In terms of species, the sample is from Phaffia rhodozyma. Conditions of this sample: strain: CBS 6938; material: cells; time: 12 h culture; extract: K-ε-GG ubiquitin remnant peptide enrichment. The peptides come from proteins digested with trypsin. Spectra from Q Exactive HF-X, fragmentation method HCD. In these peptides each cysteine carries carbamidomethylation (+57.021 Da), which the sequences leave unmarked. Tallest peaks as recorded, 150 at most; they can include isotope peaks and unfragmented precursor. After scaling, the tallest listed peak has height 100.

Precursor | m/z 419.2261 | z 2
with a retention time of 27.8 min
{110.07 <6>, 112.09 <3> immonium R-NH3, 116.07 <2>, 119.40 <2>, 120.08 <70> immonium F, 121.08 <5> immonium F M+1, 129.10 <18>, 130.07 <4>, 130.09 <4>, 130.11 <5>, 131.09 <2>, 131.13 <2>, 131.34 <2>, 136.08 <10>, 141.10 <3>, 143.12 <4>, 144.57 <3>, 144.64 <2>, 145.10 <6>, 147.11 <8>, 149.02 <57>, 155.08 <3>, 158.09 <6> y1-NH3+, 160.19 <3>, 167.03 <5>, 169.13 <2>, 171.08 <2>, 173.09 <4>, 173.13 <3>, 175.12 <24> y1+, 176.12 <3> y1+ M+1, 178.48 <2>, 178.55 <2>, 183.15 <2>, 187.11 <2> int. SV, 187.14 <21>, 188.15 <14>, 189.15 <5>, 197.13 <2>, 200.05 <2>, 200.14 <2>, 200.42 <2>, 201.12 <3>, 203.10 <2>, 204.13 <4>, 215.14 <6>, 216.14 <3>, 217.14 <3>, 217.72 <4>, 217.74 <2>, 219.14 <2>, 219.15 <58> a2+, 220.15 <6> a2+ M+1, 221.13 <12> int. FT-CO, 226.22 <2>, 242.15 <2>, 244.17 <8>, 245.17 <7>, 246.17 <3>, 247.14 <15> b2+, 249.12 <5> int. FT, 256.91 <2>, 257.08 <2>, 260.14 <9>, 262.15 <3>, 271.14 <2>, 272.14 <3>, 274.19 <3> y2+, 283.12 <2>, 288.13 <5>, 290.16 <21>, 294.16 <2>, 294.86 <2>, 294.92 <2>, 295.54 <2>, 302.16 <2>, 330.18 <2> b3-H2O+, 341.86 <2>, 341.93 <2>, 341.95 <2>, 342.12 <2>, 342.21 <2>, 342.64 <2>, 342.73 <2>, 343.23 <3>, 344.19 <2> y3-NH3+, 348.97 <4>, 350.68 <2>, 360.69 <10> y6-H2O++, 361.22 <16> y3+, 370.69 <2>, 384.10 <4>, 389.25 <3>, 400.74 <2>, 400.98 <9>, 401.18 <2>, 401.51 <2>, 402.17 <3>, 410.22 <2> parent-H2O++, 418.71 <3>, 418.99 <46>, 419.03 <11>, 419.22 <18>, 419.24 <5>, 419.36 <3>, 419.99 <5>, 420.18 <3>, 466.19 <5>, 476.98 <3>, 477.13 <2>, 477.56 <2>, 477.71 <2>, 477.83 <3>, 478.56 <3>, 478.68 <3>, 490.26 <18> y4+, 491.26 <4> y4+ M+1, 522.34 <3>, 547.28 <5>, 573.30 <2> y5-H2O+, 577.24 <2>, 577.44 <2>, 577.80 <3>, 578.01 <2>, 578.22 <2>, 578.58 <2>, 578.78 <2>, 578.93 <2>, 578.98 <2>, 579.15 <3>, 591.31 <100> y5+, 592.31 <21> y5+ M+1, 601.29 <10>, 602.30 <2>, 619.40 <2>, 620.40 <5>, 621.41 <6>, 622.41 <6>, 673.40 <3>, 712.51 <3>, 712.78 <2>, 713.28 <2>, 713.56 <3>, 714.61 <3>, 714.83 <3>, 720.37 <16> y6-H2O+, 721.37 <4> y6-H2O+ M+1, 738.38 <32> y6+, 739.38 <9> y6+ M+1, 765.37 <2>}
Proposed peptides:
1) VFTESVR | 99%
Chemical formula: C37H60N10O12; Theoretical neutral mass: 836.4392 Da; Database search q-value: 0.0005; Taxon: Phaffia rhodozyma